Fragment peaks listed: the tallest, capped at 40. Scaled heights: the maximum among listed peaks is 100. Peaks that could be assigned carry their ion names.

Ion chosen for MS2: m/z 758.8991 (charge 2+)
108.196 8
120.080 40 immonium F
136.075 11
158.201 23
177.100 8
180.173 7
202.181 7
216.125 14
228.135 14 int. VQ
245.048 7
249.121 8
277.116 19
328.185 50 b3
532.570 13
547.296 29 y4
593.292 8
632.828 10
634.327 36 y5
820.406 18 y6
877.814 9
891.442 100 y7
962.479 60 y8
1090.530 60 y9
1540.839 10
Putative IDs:
#1 VDIVQAAWSPFQR: very strong, 99%
Calculated monoisotopic mass: 1515.7834 Da | Precursor mass error: +0.2 ppm | Share of listed intensity explained: 72% | Bonds covered: 7 of 12 | From protein: Vitamin K-dependent gamma-carboxylase (GGCX, P38435) | Species: Homo sapiens | Neutral mass: 1515.784 Da

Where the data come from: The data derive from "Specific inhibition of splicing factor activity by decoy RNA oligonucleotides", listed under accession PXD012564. Biological source: Homo sapiens. Sample details: strain: HEK293; material: nuclear extract; extract: biotinylated RNA oligonucleotide pull-down. Digestion of the proteins employed trypsin. The experiment used Q Exactive as its mass spectrometer. Where isotope peaks gave a fragment's charge, it was converted to its singly charged m/z.